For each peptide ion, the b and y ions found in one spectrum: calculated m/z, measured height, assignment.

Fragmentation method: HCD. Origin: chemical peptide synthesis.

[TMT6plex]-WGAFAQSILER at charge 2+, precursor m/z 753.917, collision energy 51
175.1190; 88.0% y1,
304.1616; 9.0% y2,
416.2495; 28.0% b1,
417.2456; 9.0% y3,
473.2710; 46.0% b2,
530.3297; 4.0% y4,
544.3081; 100.0% b3,
617.3617; 5.0% y5,
691.3765; 80.0% b4,
745.4203; 1.0% y6,
762.4136; 31.0% b5,
816.4574; 2.0% y7,
890.4722; 12.0% b6,
963.5258; 1.0% y8,
977.5042; 3.0% b7

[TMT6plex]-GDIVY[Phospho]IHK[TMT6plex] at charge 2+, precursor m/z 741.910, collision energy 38
287.1917; 10.0% b1,
376.2757; 69.0% y1,
402.2186; 100.0% b2,
435.2278; 2.0% y4^2,
484.7620; 1.0% y5^2,
513.3347; 55.0% y2,
515.3027; 36.0% b3,
554.2755; 2.0% b7^2,
614.3711; 41.0% b4,
626.4187; 20.0% y3,
857.4008; 40.0% b5,
869.4484; 14.0% y4,
968.5168; 9.0% y5,
970.4848; 21.0% b6,
1081.6008; 11.0% y6,
1107.5437; 10.0% b7,
1196.6278; 2.0% y7

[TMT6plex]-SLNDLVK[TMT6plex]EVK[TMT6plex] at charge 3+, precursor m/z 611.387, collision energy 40
317.2022; 30.0% b1,
376.2757; 62.0% y1,
430.2863; 19.0% b2,
475.3441; 30.0% y2,
481.3260; 18.0% y4^2,
530.8602; 12.0% y5^2,
544.3292; 14.0% b3,
587.4022; 55.0% y6^2,
604.3867; 35.0% y3,
614.8869; 13.0% b7^2,
644.9156; 10.0% y7^2,
659.3562; 100.0% b4,
679.4082; 31.0% b8^2,
701.9371; 17.0% y8^2,
728.9424; 10.0% b9^2,
758.4792; 9.0% y9^2,
772.4402; 32.0% b5,
871.5087; 28.0% b6,
961.6447; 14.0% y4,
1060.7130; 5.0% y5,
1357.8091; 4.0% b8

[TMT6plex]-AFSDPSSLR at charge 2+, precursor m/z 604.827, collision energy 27
175.1190; 7.0% y1,
301.2073; 5.0% b1,
448.2757; 2.0% b2,
559.3198; 100.0% y5,
650.3347; 76.0% b4,
908.4472; 1.0% y8,
921.4515; 1.0% b7

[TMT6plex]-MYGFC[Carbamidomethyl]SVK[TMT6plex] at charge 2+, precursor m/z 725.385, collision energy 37
361.2107; 74.0% b1,
376.2757; 100.0% y1,
475.3441; 21.0% y2,
524.2740; 32.0% b2,
562.3762; 30.0% y3,
581.2955; 32.0% b3,
722.4068; 32.0% y4,
728.3639; 21.0% b4,
869.4752; 13.0% y5,
888.3945; 23.0% b5,
926.4967; 27.0% y6,
975.4266; 26.0% b6,
1089.5601; 39.0% y7

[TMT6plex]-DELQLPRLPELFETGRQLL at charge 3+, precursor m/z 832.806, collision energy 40
132.1019; 7.1% y1,
245.1860; 6.1% y2,
345.1971; 26.5% b1,
474.2397; 47.9% b2,
541.3138; 56.1% b7^2,
586.3671; 10.2% y5,
587.3238; 34.7% b3,
687.4148; 34.7% y6,
710.9035; 58.2% b10^2,
715.3824; 100.0% b4,
767.4456; 33.7% b11^2,
816.4574; 11.2% y7,
828.4664; 64.3% b5,
834.9752; 22.4% y14^2,
840.9797; 24.5% b12^2,
891.5173; 18.4% y15^2,
905.5010; 45.9% b13^2,
955.5466; 13.3% y16^2,
956.0249; 9.2% b14^2,
963.5258; 24.5% y8,
984.5356; 13.3% b15^2,
1012.0886; 21.4% y17^2,
1076.6099; 45.9% y9,
1302.7052; 56.1% y11,
1415.7893; 15.3% y12

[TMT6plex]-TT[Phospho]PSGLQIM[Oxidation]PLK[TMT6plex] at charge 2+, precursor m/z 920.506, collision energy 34
331.2179; 24.0% b1,
376.2757; 57.0% y1,
489.3598; 4.0% y2,
512.2319; 58.0% b2,
586.4125; 100.0% y3,
664.8941; 2.0% y10^2,
696.3167; 1.0% b4,
733.4479; 12.0% y4,
753.3381; 4.0% b5,
846.5320; 5.0% y5,
866.4222; 7.0% b6,
974.5906; 4.0% y6,
994.4808; 8.0% b7,
1087.6747; 1.0% y7,
1107.5648; 5.0% b8,
1144.6962; 4.0% y8,
1231.7281; 1.0% y9,
1254.6002; 3.0% b9,
1328.7809; 26.0% y10,
1464.7371; 1.0% b11

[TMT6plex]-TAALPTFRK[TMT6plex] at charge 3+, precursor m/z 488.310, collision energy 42
266.6920; 2.0% y2^2,
331.2179; 16.0% b1,
340.2263; 4.0% y3^2,
376.2757; 35.0% y1,
402.2550; 41.0% b2,
439.2765; 10.0% y5^2,
473.2921; 100.0% b3,
495.8185; 4.0% y6^2,
531.3371; 7.0% y7^2,
544.3267; 4.0% b8^2,
566.8557; 9.0% y8^2,
586.3762; 47.0% b4,
679.4453; 1.0% y3,
683.4290; 1.0% b5,
780.4929; 1.0% y4,
784.4766; 3.0% b6,
877.5457; 14.0% y5,
931.5450; 1.0% b7,
990.6298; 2.0% y6,
1061.6669; 2.0% y7

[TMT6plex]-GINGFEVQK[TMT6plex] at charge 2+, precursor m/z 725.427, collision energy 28
287.1917; 39.0% b1,
376.2757; 97.0% y1,
400.2757; 83.0% b2,
504.3343; 100.0% y2,
514.3187; 72.0% b3,
571.3401; 32.0% b4,
603.4027; 85.0% y3,
718.4086; 46.0% b5,
732.4453; 48.0% y4,
847.4511; 84.0% b6,
879.5137; 20.0% y5,
936.5352; 61.0% y6,
946.5195; 76.0% b7,
1050.5781; 93.0% y7,
1074.5781; 50.0% b8

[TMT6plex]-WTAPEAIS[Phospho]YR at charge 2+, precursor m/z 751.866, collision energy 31
175.1190; 79.0% y1,
338.1823; 53.0% y2,
416.2495; 79.0% b1,
517.2972; 62.0% b2,
588.3343; 100.0% b3,
685.3871; 4.0% b4,
814.4297; 66.0% b5,
885.4668; 42.0% b6,
998.5508; 7.0% b7

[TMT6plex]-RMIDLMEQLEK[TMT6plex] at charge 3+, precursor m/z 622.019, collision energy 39
193.6393; 2.0% b1^2,
259.1595; 2.0% b2^2,
315.7016; 2.0% b3^2,
373.2151; 100.0% b4^2,
376.2757; 34.0% y1,
386.2713; 2.0% b1,
429.7571; 19.0% b5^2,
495.2773; 19.0% b6^2,
505.3183; 47.0% y2,
559.7986; 31.0% b7^2,
618.4024; 30.0% y3,
623.8279; 29.0% b8^2,
630.3959; 1.0% b3,
680.3699; 3.0% b9^2,
744.8912; 2.0% b10^2,
745.4228; 16.0% b4,
746.4610; 12.0% y4,
858.5069; 8.0% b5,
875.5035; 6.0% y5,
989.5474; 4.0% b6,
1006.5441; 2.0% y6,
1118.5900; 5.0% b7,
1119.6281; 5.0% y7,
1246.6486; 2.0% b8

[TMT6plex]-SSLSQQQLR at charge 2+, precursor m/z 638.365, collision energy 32
175.1190; 100.0% y1,
288.2030; 8.0% y2,
317.2022; 29.0% b1,
404.2343; 21.0% b2,
416.2616; 6.0% y3,
517.3184; 46.0% b3,
544.3202; 8.0% y4,
604.3503; 38.0% b4,
672.3787; 8.0% y5,
732.4089; 45.0% b5,
759.4108; 30.0% y6,
860.4675; 49.0% b6,
872.4948; 18.0% y7,
959.5269; 42.0% y8,
988.5261; 67.0% b7,
1101.6101; 48.0% b8

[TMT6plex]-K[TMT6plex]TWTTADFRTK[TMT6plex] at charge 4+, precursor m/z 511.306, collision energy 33
376.2757; 2.0% y1,
390.7501; 100.0% y4^2,
437.7812; 1.0% b3^2,
477.3234; 4.0% y2,
488.3050; 2.0% b4^2,
538.8289; 2.0% b5^2,
574.3474; 2.0% b6^2,
584.8298; 1.0% y8^2,
631.8609; 65.0% b7^2